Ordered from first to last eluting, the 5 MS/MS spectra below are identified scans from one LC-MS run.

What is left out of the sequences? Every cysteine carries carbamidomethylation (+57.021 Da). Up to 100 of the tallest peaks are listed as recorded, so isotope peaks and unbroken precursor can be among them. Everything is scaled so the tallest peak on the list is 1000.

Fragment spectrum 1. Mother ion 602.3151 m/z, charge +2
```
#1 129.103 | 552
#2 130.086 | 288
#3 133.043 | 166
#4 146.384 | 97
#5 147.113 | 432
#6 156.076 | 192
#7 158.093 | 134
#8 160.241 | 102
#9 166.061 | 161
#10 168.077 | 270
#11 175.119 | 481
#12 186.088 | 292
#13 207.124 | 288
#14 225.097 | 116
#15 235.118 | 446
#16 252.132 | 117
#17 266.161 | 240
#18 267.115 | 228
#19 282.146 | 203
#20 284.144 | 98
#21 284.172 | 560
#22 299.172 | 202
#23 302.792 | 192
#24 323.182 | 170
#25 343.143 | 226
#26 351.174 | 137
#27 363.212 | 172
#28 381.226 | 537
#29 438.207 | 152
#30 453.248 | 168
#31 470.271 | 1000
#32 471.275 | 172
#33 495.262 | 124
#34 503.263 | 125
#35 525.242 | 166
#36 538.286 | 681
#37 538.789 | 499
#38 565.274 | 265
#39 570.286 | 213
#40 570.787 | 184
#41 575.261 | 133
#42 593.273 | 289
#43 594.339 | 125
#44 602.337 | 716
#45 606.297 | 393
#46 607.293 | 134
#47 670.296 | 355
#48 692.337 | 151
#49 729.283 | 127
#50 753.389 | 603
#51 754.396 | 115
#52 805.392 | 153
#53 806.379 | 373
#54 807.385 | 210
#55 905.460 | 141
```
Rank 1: QGLSSHVNPHK
Assignment confidence: 0.99
Calculated mass: 1202.6156 Da; Protein's organism: Proteus mirabilis; Neutral mass: 1202.616 Da; Residues the ladder does not order: S4-H6, V7-N8
Labelled peaks: 129.10 [y1-H2O]; 130.09 [y1-NH3]; 147.11 [y1]; 158.09 [a2]; 168.08 [b2-H2O]; 186.09 [b2]; 266.16 [y2-H2O]; 282.15 [b3-NH3]; 284.17 [y2]; 299.17 [b3]; 363.21 [y3-H2O]; 381.23 [y3]; 438.21 [int(SHVN)]; 538.29 [y10(2+)]; 538.79 [y10(2+) M+1]; 593.27 [b6-NH3]; 594.34 [y5]; 692.34 [b7-NH3]; 805.39 [b8-H2O]; 806.38 [b8-NH3]; 807.39 [b8-NH3 M+1]; 905.46 [y8]

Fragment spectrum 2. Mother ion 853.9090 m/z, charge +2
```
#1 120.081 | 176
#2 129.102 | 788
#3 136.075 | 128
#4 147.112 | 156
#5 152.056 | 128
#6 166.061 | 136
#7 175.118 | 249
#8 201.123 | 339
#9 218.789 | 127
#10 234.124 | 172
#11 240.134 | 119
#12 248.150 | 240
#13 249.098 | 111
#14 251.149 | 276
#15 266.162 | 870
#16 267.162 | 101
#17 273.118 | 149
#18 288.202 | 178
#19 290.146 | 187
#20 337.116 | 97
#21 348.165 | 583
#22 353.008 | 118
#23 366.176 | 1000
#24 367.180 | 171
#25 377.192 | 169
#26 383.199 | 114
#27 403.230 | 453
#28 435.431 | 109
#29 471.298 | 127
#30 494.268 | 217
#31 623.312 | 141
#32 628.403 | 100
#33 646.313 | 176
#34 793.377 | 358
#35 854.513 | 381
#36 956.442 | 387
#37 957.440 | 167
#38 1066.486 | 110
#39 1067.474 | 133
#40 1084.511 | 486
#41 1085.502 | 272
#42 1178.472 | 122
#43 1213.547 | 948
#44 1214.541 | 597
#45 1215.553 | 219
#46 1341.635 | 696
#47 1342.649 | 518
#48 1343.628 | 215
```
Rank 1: DIHKEQYFNELRD
Assignment confidence: 0.99
Calculated mass: 1705.8060 Da; Protein's organism: Proteus mirabilis; Neutral mass: 1705.803 Da; Residues the ladder does not order: D1-H3, N9-E10, R12-D13
Labelled peaks: 120.08 [imm F]; 136.08 [imm Y]; 201.12 [a2]; 251.15 [int(IH)]; 266.16 [int(HK)]; 267.16 [int(HK) M+1]; 273.12 [y2-NH3]; 290.15 [y2]; 348.17 [b3-H2O]; 366.18 [b3]; 367.18 [b3 M+1]; 403.23 [y3]; 494.27 [b4]; 623.31 [b5]; 646.31 [y5]; 793.38 [y6]; 956.44 [y7]; 957.44 [y7 M+1]; 1066.49 [y8-H2O]; 1067.47 [y8-NH3]; 1084.51 [y8]; 1213.55 [y9]; 1214.54 [y9 M+1]; 1215.55 [y9 M+2]; 1341.64 [y10]; 1342.65 [y10 M+1]

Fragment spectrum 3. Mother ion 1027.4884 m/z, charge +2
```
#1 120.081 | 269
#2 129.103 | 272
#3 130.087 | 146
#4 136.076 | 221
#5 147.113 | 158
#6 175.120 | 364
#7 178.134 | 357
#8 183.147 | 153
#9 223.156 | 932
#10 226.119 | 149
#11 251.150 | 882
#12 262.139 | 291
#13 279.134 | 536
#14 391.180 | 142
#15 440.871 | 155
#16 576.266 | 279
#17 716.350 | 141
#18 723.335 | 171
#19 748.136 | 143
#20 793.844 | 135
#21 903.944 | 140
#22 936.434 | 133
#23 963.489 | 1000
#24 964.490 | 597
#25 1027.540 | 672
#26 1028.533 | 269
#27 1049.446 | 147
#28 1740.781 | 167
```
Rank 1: HLPPTLM[Oxidation]AQYYFGGAEDK
Assignment confidence: 0.90
Calculated mass: 2052.9615 Da; Protein's organism: Proteus mirabilis; Neutral mass: 2052.962 Da; Residues the ladder does not order: H1-L2, P3-Q9, G13-A15
Labelled peaks: 120.08 [imm F]; 129.10 [y1-H2O]; 130.09 [y1-NH3]; 136.08 [imm Y]; 147.11 [y1]; 223.16 [a2]; 251.15 [b2]; 262.14 [y2]; 391.18 [y3]; 576.27 [y6]; 723.34 [y7]; 1049.45 [y9]

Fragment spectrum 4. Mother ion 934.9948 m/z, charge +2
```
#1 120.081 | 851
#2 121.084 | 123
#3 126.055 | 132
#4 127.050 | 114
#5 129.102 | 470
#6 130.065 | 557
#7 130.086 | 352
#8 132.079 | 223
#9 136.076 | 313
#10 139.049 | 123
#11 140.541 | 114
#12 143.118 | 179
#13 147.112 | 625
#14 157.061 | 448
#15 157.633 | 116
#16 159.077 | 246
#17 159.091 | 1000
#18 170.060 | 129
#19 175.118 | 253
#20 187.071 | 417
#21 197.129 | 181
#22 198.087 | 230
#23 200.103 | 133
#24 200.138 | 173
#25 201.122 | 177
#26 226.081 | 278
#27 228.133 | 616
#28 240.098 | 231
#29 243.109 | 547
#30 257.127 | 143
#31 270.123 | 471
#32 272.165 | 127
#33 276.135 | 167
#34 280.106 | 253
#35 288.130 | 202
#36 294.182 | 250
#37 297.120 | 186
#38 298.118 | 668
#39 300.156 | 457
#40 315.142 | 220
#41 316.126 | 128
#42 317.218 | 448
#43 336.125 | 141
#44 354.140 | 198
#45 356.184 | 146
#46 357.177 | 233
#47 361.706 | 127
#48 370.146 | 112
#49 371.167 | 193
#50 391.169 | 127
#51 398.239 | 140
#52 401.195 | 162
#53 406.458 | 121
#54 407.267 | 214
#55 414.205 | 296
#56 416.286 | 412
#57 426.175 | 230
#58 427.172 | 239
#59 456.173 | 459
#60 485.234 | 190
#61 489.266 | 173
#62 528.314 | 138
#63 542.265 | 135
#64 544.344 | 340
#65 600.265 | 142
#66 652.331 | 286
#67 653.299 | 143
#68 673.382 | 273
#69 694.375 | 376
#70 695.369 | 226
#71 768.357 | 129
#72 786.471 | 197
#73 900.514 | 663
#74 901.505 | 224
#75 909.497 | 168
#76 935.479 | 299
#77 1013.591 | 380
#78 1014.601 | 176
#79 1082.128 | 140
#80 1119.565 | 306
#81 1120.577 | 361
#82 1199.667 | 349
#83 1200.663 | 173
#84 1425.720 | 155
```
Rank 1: DAINQQWINLEQVGIK
Assignment confidence: 0.99
Calculated mass: 1867.9792 Da; Protein's organism: Proteus mirabilis; Neutral mass: 1867.975 Da; Residues the ladder does not order: D1-A2, N4-Q6, G14-I15
Labelled peaks: 129.10 [y1-H2O]; 130.09 [y1-NH3]; 147.11 [y1]; 159.08 [a2]; 159.09 [imm W]; 187.07 [b2]; 300.16 [b3]; 317.22 [y3]; 357.18 [int(NLE)]; 371.17 [int(NQQ)]; 398.24 [int(QVGI)]; 416.29 [y4]; 485.23 [int(NLEQ)]; 544.34 [y5]; 673.38 [y6]; 786.47 [y7]; 900.51 [y8]; 1013.59 [y9]; 1014.60 [y9 M+1]; 1199.67 [y10]; 1200.66 [y10 M+1]

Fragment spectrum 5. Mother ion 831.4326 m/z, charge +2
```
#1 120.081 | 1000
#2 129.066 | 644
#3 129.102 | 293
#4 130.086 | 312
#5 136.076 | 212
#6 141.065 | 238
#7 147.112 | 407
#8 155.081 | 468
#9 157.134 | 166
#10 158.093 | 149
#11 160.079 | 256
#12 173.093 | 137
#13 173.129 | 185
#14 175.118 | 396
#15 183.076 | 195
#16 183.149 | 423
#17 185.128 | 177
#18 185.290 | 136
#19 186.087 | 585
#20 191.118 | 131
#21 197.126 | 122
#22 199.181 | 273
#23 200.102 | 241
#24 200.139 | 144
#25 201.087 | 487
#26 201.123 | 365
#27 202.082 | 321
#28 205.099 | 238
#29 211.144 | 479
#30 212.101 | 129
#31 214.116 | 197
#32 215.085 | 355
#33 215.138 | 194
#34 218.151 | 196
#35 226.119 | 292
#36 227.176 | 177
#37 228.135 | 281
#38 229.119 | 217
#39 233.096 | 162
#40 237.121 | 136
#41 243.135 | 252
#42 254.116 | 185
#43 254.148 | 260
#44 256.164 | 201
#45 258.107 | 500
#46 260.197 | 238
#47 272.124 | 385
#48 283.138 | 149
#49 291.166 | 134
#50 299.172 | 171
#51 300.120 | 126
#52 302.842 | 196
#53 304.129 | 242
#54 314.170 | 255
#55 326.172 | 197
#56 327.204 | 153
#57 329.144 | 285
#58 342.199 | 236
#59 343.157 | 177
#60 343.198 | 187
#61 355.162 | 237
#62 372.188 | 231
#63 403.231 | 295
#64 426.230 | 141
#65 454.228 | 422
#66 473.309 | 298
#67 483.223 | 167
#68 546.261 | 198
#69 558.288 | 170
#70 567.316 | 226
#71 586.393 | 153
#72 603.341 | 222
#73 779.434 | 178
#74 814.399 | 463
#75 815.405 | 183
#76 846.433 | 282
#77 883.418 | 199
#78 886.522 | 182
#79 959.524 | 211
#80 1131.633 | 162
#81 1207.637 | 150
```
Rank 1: GAEAAMTALEMINVLK
Assignment confidence: 0.90
Calculated mass: 1660.8528 Da; Protein's organism: Proteus mirabilis; Neutral mass: 1660.851 Da; Residues the ladder does not order: G1-A2, A5-M6, T7-M11, N13-V14
Labelled peaks: 129.07 [b2]; 129.10 [y1-H2O]; 130.09 [y1-NH3]; 147.11 [y1]; 258.11 [b3]; 260.20 [y2]; 329.14 [b4]; 473.31 [y4]; 586.39 [y5]; 1131.63 [y10]

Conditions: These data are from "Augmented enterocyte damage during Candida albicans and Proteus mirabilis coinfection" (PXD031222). Species in the dataset: Candida albicans and Proteus mirabilis HI4320. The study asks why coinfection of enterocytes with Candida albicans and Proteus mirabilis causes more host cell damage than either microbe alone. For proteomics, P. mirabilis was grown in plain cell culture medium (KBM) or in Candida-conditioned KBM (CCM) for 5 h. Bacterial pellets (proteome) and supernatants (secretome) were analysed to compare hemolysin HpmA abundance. Sample conditions: strain: HI4320; medium: KBM cell culture medium; treatment: none (unconditioned medium); time: 5 h. Digestion enzyme: trypsin. The instrument in this experiment was Q Exactive HF.